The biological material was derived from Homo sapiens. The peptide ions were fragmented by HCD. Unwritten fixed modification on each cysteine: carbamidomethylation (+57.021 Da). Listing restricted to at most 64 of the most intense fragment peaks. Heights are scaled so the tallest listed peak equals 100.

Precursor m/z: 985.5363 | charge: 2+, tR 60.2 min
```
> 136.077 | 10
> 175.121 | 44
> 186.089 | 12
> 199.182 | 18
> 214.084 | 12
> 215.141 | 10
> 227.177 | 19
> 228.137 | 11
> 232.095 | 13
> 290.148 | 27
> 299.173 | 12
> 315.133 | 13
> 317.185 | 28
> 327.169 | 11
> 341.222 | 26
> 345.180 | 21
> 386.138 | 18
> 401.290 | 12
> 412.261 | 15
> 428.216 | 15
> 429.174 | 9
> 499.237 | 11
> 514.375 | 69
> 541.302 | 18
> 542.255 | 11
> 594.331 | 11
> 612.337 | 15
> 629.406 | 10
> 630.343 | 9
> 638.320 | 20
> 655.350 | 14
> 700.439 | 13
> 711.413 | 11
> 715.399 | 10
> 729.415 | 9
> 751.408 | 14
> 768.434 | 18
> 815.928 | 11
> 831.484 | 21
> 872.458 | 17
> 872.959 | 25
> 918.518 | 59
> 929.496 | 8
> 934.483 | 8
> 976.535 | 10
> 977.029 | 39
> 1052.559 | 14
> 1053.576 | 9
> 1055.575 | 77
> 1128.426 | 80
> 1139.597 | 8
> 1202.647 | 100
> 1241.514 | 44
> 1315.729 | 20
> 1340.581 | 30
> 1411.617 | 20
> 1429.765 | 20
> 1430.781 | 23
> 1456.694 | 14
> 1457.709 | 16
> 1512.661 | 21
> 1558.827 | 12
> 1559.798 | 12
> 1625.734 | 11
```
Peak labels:
175.121: y1 +R
401.290: y3 +LL
514.375: y4 +I
629.406: y5 +D
700.439: y6 +A
831.484: y7 +M
918.518: y8 +S
1055.575: y9 +H
1202.647: y10 +F
1315.729: y11 +I
1429.765: y12 +N
715.399: y12(2+)
1558.827: y13 +E
872.458: y15(2+) +NA
227.177: b2 +LL
341.222: b3 +N
412.261: b4 +A
541.302: b5 +E
655.350: b6 +N
768.434: b7 +I
1052.559: b9 +FH
1139.597: b10 +S
1456.694: b13 +MAD
638.320: b6-NH3
751.408: b7-NH3
199.182: a2
976.535: p-H2O(2+)
977.029: p-NH3(2+)
186.089: internal-NA
228.137: internal-LN
299.173: internal-LNA
315.133: internal-NAE
428.216: internal-LNAE
429.174: internal-NAEN
872.959: y15(2+) 13C
1430.781: y12 13C
1457.709: b13 13C
Candidate peptides:
* LLNAENIFHSMADILLR (confidence 0.99)
Modifications: none
Monoisotopic mass: 1969.0455 Da
Matched intensity: 64%
Backbone bonds with an ion: 14 of 16
Organism: Homo sapiens
Residues whose order the peaks leave open: none